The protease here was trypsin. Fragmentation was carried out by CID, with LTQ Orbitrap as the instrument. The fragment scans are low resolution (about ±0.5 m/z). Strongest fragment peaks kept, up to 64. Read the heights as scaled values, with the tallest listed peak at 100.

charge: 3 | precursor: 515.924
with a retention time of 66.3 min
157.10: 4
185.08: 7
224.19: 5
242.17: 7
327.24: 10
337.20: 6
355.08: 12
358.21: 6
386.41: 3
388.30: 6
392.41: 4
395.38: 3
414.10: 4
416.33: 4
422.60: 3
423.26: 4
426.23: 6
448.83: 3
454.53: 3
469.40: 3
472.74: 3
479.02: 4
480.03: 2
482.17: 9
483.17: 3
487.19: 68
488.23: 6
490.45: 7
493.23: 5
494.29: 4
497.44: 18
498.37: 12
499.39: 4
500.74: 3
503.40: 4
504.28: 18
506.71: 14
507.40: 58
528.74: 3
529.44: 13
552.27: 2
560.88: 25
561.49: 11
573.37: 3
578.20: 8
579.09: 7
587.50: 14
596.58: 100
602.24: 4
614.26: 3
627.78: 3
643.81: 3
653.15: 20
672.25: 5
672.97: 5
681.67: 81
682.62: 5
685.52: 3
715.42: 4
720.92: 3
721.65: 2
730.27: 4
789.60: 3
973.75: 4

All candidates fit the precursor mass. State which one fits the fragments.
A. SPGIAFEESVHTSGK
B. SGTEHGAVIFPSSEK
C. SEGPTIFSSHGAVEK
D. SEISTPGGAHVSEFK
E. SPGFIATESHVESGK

Answer: A (SPGIAFEESVHTSGK).

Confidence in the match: confident
Peak assignments: 157.10 is a2+ | 185.08 is b2+ | 224.19 is b3-H2O+ | 242.17 is b3+ | 327.24 is a4+ | 337.20 is b4-H2O+ | 355.08 is b4+ | 358.21 is y7++ | 426.23 is b5+ | 487.19 is y9++ or y14+++ | 529.44 is y5+ | 560.88 is y10++ | 573.37 is b6+ | 578.20 is b11++ | 587.50 is y11-H2O++ | 596.58 is y11++ | 653.15 is y12++ | 681.67 is y13++ | 715.42 is y7+